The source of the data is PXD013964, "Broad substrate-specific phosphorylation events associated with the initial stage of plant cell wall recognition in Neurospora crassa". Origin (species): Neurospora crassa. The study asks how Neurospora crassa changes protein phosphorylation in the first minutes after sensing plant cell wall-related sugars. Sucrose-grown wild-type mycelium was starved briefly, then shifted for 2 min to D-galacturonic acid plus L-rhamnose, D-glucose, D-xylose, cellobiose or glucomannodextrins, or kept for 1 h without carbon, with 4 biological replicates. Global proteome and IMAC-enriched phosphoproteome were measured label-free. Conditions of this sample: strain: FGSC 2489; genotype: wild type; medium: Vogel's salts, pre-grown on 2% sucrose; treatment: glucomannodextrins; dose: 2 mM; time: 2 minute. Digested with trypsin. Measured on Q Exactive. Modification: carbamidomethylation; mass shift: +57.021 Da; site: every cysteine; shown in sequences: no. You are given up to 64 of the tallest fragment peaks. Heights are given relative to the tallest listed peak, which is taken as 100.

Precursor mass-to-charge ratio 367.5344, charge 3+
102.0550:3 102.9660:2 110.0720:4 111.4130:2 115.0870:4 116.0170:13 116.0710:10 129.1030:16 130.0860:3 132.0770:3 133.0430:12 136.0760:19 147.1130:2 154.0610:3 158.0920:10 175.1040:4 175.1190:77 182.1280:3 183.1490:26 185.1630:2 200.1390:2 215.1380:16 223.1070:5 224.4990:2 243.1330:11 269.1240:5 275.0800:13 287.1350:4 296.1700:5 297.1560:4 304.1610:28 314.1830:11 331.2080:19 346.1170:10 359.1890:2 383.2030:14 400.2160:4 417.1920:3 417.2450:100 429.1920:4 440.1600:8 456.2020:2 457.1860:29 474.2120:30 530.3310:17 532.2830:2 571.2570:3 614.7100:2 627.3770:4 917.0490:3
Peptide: KANCPIIER
Probability correct: 99%
Theoretical neutral mass: 1099.5808 Da
Error: +0.5 ppm
Share of listed intensity explained: 68%
Backbone bonds with an ion: 7 of 8
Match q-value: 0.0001
Measured neutral mass: 1099.581 Da
Assigned peaks:
102.06  imm E
133.04  imm C(cam)
158.09  y1-NH3
175.12  y1
182.13  b2-H2O
200.14  b2
215.14  int IE-CO
243.13  int IE
275.08  int NC
287.14  y2-NH3
296.17  b3-H2O
297.16  b3-NH3
304.16  y2
314.18  b3
346.12  int ANC
400.22  y3-NH3
417.25  y3
456.20  b4-H2O
457.19  b4-NH3
474.21  b4
530.33  y4
571.26  b5
627.38  y5